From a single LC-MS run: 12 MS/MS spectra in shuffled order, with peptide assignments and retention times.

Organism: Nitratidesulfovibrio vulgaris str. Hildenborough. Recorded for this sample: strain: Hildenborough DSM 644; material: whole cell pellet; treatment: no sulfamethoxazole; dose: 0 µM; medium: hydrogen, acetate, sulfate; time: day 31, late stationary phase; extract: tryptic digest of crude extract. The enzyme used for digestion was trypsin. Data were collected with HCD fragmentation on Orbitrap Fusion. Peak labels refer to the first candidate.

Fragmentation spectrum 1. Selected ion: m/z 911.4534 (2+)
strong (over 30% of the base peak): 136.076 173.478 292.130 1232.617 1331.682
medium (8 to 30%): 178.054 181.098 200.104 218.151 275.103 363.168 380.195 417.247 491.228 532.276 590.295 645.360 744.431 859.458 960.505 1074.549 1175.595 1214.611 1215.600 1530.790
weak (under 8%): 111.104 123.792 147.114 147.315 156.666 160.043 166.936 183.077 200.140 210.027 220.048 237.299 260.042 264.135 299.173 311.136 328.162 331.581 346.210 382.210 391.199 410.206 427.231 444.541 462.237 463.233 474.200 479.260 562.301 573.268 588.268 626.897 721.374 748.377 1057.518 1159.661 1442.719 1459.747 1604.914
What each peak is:
y1 +K	147.114
y2 +A	218.151
y3 +Q	346.210
y4 +A	417.247
y5 +D	532.276
y6 +L	645.360
y7 +V	744.431
y8 +D	859.458
y9 +T	960.505
y10 +N	1074.549
y11 +T	1175.595
y12 +G	1232.617
y13 +V	1331.682
y14 +Q	1459.747
y15 +A	1530.790
b2 +YQ	292.130
b3 +A	363.168
b4 +Q	491.228
b5 +V	590.295
y2-H2O	200.140
y10-NH3	1057.518
y12-H2O	1214.611
y12-NH3	1215.600
y14-NH3	1442.719
y14-H2O++	721.374
b2-NH3	275.103
b4-NH3	474.200
b5-NH3	573.268
a2	264.135
a4	463.233
a5	562.301
internal-QA	200.104
internal-AQV	299.173
internal-QAQ	328.162
internal-QAQV	427.231
Y immonium	136.076
Peptide: YQAQVGTNTDVLDAQAK 99%
RT (min): 41.6

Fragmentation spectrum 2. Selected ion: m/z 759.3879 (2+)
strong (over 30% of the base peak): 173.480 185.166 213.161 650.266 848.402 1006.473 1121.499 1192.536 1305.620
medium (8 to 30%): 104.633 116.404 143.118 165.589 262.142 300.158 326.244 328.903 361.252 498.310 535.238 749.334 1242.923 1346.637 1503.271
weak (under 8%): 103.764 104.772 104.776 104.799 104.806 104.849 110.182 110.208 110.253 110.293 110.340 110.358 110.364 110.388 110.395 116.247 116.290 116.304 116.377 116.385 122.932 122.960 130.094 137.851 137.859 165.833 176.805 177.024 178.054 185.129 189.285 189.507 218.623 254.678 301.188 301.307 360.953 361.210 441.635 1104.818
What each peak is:
y2 +DK	262.142
y5 +TGD	535.238
y6 +D	650.266
y7 +V	749.334
y8 +V	848.402
y10 +GT	1006.473
y11 +D	1121.499
y12 +A	1192.536
y13 +L	1305.620
b2 +LV	213.161
b3 +L	326.244
a2	185.166
internal-LA	185.129
internal-LAD	300.158
Peptide: LVLADGTVVDTGDDK 99%
RT (min): 48.9

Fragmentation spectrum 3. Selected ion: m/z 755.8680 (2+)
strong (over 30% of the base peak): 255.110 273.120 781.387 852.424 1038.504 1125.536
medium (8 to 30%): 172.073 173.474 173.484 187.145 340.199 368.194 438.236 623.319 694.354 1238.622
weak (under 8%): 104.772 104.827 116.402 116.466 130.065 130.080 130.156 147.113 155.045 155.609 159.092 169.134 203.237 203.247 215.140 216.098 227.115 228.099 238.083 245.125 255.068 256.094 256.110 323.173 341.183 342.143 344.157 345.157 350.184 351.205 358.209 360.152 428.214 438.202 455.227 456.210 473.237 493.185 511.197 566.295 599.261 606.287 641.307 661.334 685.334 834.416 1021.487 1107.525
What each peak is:
y1 +K	147.113
y3 +GF	351.205
y4 +S	438.236
y5 +Q	566.295
y6 +G	623.319
y7 +A	694.354
y8 +S	781.387
y9 +A	852.424
y10 +W	1038.504
y11 +S	1125.536
y12 +I	1238.622
b2 +GN	172.073
b3 +T	273.120
b5 +IS	473.237
y6-NH3	606.287
y9-H2O	834.416
y10-NH3	1021.487
y11-H2O	1107.525
y13-H2O++	661.334
b2-NH3	155.045
b3-H2O	255.110
b3-NH3	256.094
b4-H2O	368.194
b5-H2O	455.227
b5-NH3	456.210
b6-H2O	641.307
a3	245.125
internal-TI-CO	187.145
internal-TI	215.140
internal-NT	216.098
internal-SAGQ	344.157
internal-SWA	345.157
W immonium	159.092
Peptide: GNTISWASAGQSGFK 99%
RT (min): 57.2

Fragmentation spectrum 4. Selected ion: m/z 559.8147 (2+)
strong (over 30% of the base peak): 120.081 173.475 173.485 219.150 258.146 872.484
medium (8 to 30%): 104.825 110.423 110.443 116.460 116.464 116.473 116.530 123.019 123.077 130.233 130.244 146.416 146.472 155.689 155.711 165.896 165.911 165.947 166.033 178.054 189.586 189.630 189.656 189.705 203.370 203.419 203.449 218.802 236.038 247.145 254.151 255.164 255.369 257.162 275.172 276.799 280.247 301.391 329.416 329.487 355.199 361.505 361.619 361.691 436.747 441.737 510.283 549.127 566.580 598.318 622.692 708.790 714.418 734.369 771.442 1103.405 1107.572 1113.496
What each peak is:
y2 +QK	275.172
y6	714.418
y7 +G	771.442
y8 +T	872.484
y8++	436.747
y9++ +F	510.283
b2 +VF	247.145
y2-H2O	257.162
y2-NH3	258.146
a2	219.150
internal-GPV	254.151
internal-TGPV	355.199
F immonium	120.081
Peptide: VFTGPVKDQK 99%
RT (min): 41.7

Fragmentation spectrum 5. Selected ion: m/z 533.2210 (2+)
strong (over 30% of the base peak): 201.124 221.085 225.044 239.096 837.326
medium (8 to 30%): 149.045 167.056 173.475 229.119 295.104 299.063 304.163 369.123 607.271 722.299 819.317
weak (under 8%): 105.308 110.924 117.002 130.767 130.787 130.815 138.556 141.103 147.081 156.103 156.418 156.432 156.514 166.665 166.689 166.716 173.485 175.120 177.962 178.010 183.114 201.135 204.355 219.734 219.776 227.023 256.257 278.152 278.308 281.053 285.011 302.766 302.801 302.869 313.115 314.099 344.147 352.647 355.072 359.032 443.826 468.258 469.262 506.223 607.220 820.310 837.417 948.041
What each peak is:
y1 +R	175.120
y2 +E	304.163
y4 +SD	506.223
y5 +T	607.271
y6 +D	722.299
y7 +D	837.326
b2 +DI	229.119
b3 +D	344.147
y6-H2O++	352.647
y7-H2O	819.317
a2	201.124
Peptide: DIDDTSDER 99%
RT (min): 12.7

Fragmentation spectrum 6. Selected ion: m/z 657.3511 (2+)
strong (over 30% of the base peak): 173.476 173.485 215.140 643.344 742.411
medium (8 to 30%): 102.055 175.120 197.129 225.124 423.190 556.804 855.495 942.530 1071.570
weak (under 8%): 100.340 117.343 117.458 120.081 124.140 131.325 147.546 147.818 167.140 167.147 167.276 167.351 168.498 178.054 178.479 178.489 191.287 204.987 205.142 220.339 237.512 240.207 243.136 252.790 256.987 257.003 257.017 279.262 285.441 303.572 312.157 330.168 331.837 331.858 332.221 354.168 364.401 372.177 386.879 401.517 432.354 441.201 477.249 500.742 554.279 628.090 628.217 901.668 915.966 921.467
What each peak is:
y1 +R	175.120
y5	643.344
y6 +V	742.411
y7 +L	855.495
y8 +S	942.530
y9 +E	1071.570
b2 +EL	243.136
b3 +E	372.177
b2-H2O	225.124
b3-H2O	354.168
b4-H2O	441.201
b5-H2O	554.279
a1	102.055
a2	215.140
internal-VP	197.129
internal-LES-H2O	312.157
internal-LES	330.168
Peptide: ELESLVPELER 99%
RT (min): 68.0

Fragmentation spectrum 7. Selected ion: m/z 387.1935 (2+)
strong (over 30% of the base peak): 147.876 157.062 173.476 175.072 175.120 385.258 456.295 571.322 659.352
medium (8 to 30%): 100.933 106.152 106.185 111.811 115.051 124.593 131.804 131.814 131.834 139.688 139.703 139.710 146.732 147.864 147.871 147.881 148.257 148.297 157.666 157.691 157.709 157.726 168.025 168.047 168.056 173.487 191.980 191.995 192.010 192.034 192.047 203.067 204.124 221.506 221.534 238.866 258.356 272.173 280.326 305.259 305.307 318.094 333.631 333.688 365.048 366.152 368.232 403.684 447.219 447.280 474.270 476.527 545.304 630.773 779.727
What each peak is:
y1 +R	175.120
y3 +PI	385.258
y4 +A	456.295
y5 +D	571.322
b2 +SD	203.067
b3 +D	318.094
y3-NH3	368.232
a2	175.072
Peptide: SDDAPIR 90%
RT (min): 14.9

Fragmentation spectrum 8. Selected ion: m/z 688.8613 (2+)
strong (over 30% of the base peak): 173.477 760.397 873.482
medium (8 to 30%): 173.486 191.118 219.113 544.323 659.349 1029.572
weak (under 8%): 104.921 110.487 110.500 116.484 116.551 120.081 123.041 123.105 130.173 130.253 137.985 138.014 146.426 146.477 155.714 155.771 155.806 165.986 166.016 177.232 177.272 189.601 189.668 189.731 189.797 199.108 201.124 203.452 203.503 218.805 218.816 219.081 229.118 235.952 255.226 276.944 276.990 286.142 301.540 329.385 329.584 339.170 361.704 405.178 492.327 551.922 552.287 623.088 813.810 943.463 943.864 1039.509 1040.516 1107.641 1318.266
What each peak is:
y6	544.323
y7 +D	659.349
y8 +T	760.397
y9 +L	873.482
y11 +GV	1029.572
b2 +AF	219.113
b4 +EG	405.178
a2	191.118
internal-EGV	286.142
F immonium	120.081
Peptide: AFEGVLTDAAGVAR 99%
RT (min): 72.2

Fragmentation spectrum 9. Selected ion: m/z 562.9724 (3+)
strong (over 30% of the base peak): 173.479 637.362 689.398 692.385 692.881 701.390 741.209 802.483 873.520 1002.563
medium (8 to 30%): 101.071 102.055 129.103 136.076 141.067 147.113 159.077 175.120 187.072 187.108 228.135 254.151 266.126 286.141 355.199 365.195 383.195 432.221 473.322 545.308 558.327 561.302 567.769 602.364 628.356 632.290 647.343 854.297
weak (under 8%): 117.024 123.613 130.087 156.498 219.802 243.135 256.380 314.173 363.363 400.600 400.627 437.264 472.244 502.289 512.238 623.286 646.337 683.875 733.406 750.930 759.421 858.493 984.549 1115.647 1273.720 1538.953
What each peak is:
y1 +K	147.113
y4 +AVR	473.322
y5 +E	602.364
y6 +S	689.398
y7 +I	802.483
y8 +A	873.520
y8++	437.264
y9 +E	1002.563
y10 +L	1115.647
y10++	558.327
y12 +GT	1273.720
y12++	637.362
y13++ +Q	701.390
y14++ +V	750.930
b2 +AD	187.072
b3 +V	286.141
y1-H2O	129.103
y1-NH3	130.087
y9-H2O	984.549
y12-H2O++	628.356
y13-H2O++	692.385
y13-NH3++	692.881
a2	159.077
internal-VQ	228.135
internal-LE	243.135
internal-LEA	314.173
Q immonium	101.071
E immonium	102.055
Peptide: ADVQGTLEAISEAVRK 99%
RT (min): 80.6

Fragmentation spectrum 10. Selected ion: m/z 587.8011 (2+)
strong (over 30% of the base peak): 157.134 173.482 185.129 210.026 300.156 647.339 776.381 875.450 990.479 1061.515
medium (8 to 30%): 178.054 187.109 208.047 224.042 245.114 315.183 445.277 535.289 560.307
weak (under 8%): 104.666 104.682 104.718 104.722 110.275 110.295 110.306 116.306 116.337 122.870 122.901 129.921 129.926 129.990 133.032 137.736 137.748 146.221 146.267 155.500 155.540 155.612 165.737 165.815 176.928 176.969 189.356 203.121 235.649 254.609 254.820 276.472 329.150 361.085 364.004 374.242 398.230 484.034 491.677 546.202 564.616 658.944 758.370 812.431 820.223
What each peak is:
y3 +NIK	374.242
y4 +A	445.277
y5 +D	560.307
y6 +S	647.339
y7 +E	776.381
y8 +V	875.450
y9 +D	990.479
y10 +A	1061.515
b2 +IA	185.129
b3 +D	300.156
y7-H2O	758.370
a2	157.134
Peptide: IADVESDANIK 99%
RT (min): 28.6

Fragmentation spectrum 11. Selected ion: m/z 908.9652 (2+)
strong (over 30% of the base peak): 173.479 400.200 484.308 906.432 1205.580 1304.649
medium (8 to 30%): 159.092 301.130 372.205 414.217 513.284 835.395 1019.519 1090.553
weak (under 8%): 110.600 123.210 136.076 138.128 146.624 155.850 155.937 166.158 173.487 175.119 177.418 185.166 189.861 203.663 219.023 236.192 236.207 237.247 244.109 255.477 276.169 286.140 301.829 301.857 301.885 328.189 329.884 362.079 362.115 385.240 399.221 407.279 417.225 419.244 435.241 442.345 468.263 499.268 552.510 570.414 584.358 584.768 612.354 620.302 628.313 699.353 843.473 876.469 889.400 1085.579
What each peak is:
y1 +R	175.119
y2 +T	276.169
y5 +TNE	620.302
y7 +NT	835.395
y8 +A	906.432
y9 +I	1019.519
y10 +A	1090.553
y11 +D	1205.580
y12 +V	1304.649
b4	400.200
b5 +I	513.284
b6 +V	612.354
y8-NH3	889.400
a4	372.205
a6	584.358
internal-GW	244.109
internal-VDA	286.140
internal-GGW	301.130
internal-IVD	328.189
internal-GGWI	414.217
W immonium	159.092
Peptide: VGGWIVDAIANTTNETR 99%
RT (min): 114.5

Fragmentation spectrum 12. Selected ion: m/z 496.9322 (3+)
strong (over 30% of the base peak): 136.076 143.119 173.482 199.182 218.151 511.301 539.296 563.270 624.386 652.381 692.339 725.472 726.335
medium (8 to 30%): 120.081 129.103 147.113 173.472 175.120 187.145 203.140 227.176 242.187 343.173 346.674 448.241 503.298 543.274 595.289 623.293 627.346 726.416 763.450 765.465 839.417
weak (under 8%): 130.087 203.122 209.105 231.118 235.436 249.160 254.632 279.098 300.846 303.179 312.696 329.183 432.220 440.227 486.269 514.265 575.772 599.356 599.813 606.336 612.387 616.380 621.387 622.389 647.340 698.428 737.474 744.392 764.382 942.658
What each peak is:
y1 +R	175.120
y2 +Q	303.179
y3 +E	432.220
y4 +Y	595.289
y5 +P	692.339
y5++	346.674
b4	514.265
b5 +L	627.346
b6 +V	726.416
a4	486.269
a5	599.356
Y immonium	136.076
Peptide: DREILVAPYEQR 99%
Probable co-eluting peptide: GREPVLIYDTEAK [z=3] - y1 147.113, y2 218.151, b3 343.173, b4 440.227, y4 448.241, b5 539.296, y5 563.270, b6 652.381, y6 726.335, b7 765.465, y7 839.417
RT (min): 60.3